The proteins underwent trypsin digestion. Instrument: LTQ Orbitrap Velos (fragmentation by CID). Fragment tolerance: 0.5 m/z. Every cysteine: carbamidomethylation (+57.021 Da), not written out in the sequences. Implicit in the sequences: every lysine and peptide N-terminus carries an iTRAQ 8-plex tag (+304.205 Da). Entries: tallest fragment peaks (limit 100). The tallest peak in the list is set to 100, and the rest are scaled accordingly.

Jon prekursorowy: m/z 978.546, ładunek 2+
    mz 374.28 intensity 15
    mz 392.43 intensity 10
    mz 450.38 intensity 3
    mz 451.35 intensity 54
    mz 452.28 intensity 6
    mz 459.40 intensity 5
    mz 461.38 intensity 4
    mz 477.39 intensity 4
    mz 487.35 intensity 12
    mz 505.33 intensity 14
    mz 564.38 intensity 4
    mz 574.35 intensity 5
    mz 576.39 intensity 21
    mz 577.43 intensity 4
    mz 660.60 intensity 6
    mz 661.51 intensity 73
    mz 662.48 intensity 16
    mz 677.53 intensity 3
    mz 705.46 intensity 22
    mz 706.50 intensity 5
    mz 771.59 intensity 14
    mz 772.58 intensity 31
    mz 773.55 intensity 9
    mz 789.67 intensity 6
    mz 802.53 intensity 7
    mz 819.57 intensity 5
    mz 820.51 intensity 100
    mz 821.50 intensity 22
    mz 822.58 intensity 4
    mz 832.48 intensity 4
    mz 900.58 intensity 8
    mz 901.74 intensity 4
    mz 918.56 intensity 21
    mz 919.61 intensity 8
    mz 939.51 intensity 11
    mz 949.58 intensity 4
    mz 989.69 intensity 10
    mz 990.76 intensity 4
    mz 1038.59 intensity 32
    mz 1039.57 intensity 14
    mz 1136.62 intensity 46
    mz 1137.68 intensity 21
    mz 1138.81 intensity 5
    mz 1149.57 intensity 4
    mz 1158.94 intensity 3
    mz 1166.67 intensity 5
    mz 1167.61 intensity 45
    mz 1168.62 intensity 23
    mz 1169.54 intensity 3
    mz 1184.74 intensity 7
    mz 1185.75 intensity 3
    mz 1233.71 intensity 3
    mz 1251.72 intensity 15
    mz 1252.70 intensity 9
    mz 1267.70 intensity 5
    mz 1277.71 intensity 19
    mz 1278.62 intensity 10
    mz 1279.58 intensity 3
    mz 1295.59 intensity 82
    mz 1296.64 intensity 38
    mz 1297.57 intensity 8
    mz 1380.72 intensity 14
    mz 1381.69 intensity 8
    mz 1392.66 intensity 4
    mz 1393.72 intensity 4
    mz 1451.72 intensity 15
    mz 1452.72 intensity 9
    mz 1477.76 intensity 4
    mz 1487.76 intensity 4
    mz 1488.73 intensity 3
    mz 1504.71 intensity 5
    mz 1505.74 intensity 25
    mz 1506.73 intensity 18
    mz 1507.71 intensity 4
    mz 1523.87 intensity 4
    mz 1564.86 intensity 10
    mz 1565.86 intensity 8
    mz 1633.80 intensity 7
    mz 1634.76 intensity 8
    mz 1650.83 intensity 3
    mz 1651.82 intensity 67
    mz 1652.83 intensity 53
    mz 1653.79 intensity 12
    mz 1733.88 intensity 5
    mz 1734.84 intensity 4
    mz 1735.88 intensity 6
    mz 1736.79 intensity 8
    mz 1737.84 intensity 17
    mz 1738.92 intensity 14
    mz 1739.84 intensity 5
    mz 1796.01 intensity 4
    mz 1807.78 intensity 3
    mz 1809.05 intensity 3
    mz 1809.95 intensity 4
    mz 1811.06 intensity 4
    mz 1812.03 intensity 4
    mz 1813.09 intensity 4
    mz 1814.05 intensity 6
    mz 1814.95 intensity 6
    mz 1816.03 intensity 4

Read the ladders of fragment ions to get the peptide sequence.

The precursor m/z of 978.546 at charge 2+ translates to a neutral mass of 1955.077 Da.

y ions: C-terminus first, starting mass water plus a proton (19.018):
y1 451.35: +432.33 = K(+304.21)
y2 564.38: +113.03 = L/I
y3 661.51: +97.13 = P
y4 789.67: +128.16 = Q
y5 918.56: +128.89 = E
y6 989.69: +71.13 = A
y7 1136.62: +146.93 = F
y8 1251.72: +115.10 = D
y9 1380.72: +129.00 = E
y10 1451.72: +71.00 = A
y11 1564.86: +113.14 = L/I
Step from the final y ion to the whole peptide (MH+): 391.22 = S with the terminal +304.21

Beginning at a proton (1.007), read the b ions from the N-terminus:
b1 392.43: +391.42 = S with the terminal +304.21
b2 505.33: +112.90 = L/I
b3 576.39: +71.06 = A
b4 705.46: +129.07 = E
b5 820.51: +115.05 = D
b7 1038.59: +218.08 = a gap that may be A + F, or A + M(+15.99), or M + S (this step gives no order)
b8 1167.61: +129.02 = E
b9 1295.59: +127.98 = Q
b10 1392.66: +97.07 = P
b11 1505.74: +113.08 = L/I
Taking water and the last b ion from MH+ leaves 432.33 = K(+304.21)

For the matched peptide, SLAEDFAEQPIK, the calculated mass is 1955.083 Da. The ladders do not distinguish L from I.

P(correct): 0.99
Assignments:
392.43  b1
451.35  y1
452.28  y1 isotope
477.39  a2
487.35  b2-H2O
505.33  b2
564.38  y2
576.39  b3
577.43  b3 isotope
661.51  y3
662.48  y3 isotope
677.53  a4
705.46  b4
706.50  b4 isotope
771.59  y4-H2O
789.67  y4
802.53  b5-H2O
820.51  b5
821.50  b5 isotope
900.58  y5-H2O
901.74  y5-H2O isotope
918.56  y5
919.61  y5 isotope
939.51  a6
949.58  b6-H2O
989.69  y6
990.76  y6 isotope
1038.59  b7
1039.57  b7 isotope
1136.62  y7
1137.68  y7 isotope
1149.57  b8-H2O
1167.61  b8
1168.62  b8 isotope
1233.71  y8-H2O
1251.72  y8
1252.70  y8 isotope
1267.70  a9
1277.71  b9-H2O
1295.59  b9
1296.64  b9 isotope
1380.72  y9
1381.69  y9 isotope
1392.66  b10
1393.72  b10 isotope
1451.72  y10
1452.72  y10 isotope
1487.76  b11-H2O
1505.74  b11
1506.73  b11 isotope
1564.86  y11
1565.86  y11 isotope